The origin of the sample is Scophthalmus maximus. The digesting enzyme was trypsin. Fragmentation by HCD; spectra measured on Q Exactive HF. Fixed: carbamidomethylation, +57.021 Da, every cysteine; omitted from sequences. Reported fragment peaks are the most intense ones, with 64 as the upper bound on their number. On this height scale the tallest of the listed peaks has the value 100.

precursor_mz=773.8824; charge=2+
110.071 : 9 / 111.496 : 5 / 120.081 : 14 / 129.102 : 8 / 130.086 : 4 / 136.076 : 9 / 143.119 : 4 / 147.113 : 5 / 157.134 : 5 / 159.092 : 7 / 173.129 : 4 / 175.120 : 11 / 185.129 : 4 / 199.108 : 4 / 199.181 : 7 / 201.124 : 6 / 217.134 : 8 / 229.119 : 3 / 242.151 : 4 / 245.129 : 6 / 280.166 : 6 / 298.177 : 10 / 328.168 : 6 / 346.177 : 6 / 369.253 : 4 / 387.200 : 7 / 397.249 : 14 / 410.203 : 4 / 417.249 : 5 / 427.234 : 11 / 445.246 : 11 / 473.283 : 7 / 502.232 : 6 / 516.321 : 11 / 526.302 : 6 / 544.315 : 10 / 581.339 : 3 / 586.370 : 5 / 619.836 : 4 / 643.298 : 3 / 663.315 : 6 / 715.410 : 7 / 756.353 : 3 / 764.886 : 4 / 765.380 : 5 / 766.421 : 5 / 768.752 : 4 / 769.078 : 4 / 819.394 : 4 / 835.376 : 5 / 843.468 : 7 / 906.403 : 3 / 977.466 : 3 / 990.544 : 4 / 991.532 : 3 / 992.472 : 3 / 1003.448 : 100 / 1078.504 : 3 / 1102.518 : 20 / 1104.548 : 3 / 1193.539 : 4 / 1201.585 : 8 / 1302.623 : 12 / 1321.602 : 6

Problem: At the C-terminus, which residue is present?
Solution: R (arginine).

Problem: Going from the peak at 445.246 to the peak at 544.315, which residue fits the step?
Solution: Taking the difference yields 99.069, in agreement with valine (V), residue mass 99.068.

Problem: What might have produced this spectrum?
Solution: FPTVVPAGDFEPDR
Estimated confidence: 99%

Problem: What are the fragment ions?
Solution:
120.081  Imm-F
173.129  TV-CO internal
175.120  y1
199.108  PT internal
201.124  TV internal
217.134  a2
245.129  b2
280.166  PTV-H2O internal
298.177  PTV internal
328.168  b3-H2O
346.177  b3
387.200  y3
397.249  PTVV internal
417.249  a4
427.234  b4-H2O
445.246  b4
502.232  y9^2
516.321  a5
526.302  b5-H2O
544.315  b5
663.315  y5
764.886  parent-H2O^2
765.380  parent-NH3^2
906.403  y8
1003.448  y9
1102.518  y10
1201.585  y11
1302.623  y12

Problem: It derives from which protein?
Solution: Annexin (ANXA2, A0A8D3EEC5), residues 22 to 35.

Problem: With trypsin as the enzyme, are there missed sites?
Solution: No missed sites.